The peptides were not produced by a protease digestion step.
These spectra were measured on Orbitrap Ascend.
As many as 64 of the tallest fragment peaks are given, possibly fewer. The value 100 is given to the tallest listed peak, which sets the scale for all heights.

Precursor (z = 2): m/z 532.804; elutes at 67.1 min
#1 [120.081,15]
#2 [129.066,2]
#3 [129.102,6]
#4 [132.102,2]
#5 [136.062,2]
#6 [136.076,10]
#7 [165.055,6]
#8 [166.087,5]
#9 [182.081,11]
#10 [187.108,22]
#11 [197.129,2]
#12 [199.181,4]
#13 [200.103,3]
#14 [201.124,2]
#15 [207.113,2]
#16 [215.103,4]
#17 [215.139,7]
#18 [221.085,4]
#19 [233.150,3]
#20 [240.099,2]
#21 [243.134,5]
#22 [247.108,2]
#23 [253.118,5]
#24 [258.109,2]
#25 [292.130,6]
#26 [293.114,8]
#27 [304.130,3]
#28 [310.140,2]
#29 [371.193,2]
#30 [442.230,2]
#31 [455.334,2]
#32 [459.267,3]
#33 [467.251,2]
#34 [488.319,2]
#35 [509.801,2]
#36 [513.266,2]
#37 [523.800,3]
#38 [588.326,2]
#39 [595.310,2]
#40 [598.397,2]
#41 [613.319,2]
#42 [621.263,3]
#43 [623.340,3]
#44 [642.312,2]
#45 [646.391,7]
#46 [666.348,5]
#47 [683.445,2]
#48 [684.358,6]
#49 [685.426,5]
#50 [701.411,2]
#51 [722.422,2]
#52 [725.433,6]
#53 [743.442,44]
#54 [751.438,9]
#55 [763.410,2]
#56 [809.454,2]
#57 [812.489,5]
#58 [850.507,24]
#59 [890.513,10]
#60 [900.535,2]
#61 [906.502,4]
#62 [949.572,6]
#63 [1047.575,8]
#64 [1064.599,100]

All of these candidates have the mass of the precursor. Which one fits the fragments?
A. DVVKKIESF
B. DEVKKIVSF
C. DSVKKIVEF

A = DVVKKIESF. The b and y ions that match come to 9 for A, 4 for B and 2 for C.

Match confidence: 99%
Peaks accounted for: 120.081 immonium F, 166.087 y1+, 187.108 a2+, 215.103 b2+, 253.118 y2+, 455.334 internal VVKK, 523.800 p-H2O++, 623.340 y5+, 683.445 b6+, 751.438 y6+, 812.489 b7+, 850.507 y7+, 949.572 y8+, 1064.599 p+
Likely also present: SSFPGTIISR, charge 2, m/z 532.79; its peaks: 488.319 y4+, 646.391 y6+, 743.442 y7+, 890.513 y8+